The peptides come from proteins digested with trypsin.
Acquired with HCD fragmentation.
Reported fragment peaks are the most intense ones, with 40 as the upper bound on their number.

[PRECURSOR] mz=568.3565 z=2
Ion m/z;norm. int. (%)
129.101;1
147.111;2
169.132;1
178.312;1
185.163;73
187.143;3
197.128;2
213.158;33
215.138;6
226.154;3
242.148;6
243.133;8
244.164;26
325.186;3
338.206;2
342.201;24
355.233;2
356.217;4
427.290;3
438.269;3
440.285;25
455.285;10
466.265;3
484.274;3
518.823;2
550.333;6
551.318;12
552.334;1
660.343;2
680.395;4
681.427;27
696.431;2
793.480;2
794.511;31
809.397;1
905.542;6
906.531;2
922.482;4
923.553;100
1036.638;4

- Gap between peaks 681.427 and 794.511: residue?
  Delta = 113.084; match: leucine or isoleucine (L/I) (residue mass 113.084).

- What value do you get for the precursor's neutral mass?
  1134.698 Da, where the mass equals 2 times (m/z − 1.00728).

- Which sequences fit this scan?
  VIEILQPVPK (99%)

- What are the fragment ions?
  [(147.111, "y1+"), (244.164, "y2+"), (440.285, "y4+"), (681.427, "y6+"), (794.511, "y7+"), (923.553, "y8+"), (1036.638, "y9+"), (518.823, "y9++"), (213.158, "b2+"), (342.201, "b3+"), (455.285, "b4+"), (696.431, "b6+"), (793.480, "b7+"), (129.101, "y1-H2O+"), (226.154, "y2-H2O+"), (551.318, "y5-NH3+"), (905.542, "y8-H2O+"), (906.531, "y8-NH3+"), (185.163, "a2+"), (427.290, "a4+"), (169.132, "int(PV-CO)"), (197.128, "int(PV)"), (215.138, "int(IE-CO)"), (242.148, "int(LQ)"), (243.133, "int(IE)"), (325.186, "int(QPV)"), (338.206, "int(IEI-H2O)"), (355.233, "int(ILQ)"), (356.217, "int(IEI)"), (438.269, "int(LQPV)"), (484.274, "int(EILQ)")]

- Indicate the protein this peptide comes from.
  Proteophosphoglycan ppg4 (FGENESH: predicted gene_2.182, A0A0K3C925, Rhodotorula toruloides), residues 47 to 56; it is shared, with other genes numbering 2.

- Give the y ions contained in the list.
  y1, y2, y4, y6, y7, y8 and y9.

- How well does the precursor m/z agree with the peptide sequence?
  We calculate m/z 568.3579, so the error is -2.5 ppm.

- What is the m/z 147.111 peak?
  m/z: 147.111 | Ion: y1+ | Description: the last residue (K), charge 1+